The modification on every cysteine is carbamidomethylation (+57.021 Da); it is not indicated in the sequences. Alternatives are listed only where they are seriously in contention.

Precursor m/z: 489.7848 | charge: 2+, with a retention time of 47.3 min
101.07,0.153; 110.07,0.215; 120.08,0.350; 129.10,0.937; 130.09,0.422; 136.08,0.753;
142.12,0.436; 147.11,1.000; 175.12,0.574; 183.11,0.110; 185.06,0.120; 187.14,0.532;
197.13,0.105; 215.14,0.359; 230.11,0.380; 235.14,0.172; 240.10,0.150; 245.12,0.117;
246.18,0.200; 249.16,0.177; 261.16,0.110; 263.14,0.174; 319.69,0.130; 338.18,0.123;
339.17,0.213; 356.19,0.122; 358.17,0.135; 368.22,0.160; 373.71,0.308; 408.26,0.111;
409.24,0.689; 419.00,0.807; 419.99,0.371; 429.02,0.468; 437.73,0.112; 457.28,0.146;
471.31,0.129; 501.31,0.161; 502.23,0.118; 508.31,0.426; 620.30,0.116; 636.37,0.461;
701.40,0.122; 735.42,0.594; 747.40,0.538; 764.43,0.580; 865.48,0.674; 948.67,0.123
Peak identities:
m/z 147.11: y1 +K
m/z 246.18: y2 +V
m/z 409.24: y3 +Y
m/z 508.31: y4 +V
m/z 636.37: y5 +Q
m/z 764.43: y6 +Q
m/z 865.48: y7 +T
m/z 215.14: b2 +LT
m/z 129.10: y1-H2O
m/z 130.09: y1-NH3
m/z 747.40: y6-NH3
m/z 197.13: b2-H2O
m/z 187.14: a2
m/z 230.11: internal-TQ
m/z 235.14: internal-VY-CO
m/z 263.14: internal-VY
m/z 356.19: internal-QQV
m/z 358.17: internal-TQQ
m/z 101.07: immonium Q
m/z 136.08: immonium Y
Best hit: LTQQVYVK
Certainty: very high, 99%
Calculated mass: 977.5546 Da
Precursor error: +0.5 ppm
Matched intensity: 57%
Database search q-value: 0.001
Order taken from the database: none

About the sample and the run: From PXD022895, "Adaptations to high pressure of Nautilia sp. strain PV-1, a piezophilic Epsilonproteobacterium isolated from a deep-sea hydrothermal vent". The sample is from Nautilia sp. PV-1. Sample conditions: strain: PV-1; material: cells; genome: NZ_CP026530. Digestion enzyme: trypsin. The instrument in this experiment was Q Exactive HF.